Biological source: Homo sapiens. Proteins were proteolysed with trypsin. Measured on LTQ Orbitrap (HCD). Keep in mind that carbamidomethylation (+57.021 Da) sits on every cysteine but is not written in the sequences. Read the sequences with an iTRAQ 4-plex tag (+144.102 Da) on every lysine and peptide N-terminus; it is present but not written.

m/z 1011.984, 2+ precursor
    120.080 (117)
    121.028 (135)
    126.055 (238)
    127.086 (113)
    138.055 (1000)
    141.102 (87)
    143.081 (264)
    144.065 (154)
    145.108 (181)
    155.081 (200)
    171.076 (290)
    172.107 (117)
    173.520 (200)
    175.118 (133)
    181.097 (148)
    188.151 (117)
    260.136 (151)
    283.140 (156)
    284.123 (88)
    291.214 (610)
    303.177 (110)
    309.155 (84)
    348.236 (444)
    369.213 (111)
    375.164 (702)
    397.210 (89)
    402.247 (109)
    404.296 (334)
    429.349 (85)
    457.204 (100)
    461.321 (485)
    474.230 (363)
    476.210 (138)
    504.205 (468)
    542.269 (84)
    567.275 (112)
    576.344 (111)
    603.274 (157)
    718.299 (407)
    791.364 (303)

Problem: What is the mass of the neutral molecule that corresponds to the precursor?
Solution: 2021.953 Da, which is the difference m/z − 1.00728 multiplied by 2.

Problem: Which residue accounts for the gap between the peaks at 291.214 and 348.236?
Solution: Between the peaks lies a gap of 57.022, matching glycine (G), for which the residue mass is 57.021.

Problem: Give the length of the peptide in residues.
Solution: 16 residues long.

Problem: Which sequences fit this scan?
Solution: DDEVDVDGTVEEDLGK - 99%

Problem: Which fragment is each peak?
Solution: y1 (291.214), y2 (348.236), y3 (461.321), y4 (576.344), b1 (260.136), b2 (375.164), b3 (504.205), b4 (603.274), b5 (718.299), a3 (476.210), intact tag (145.108)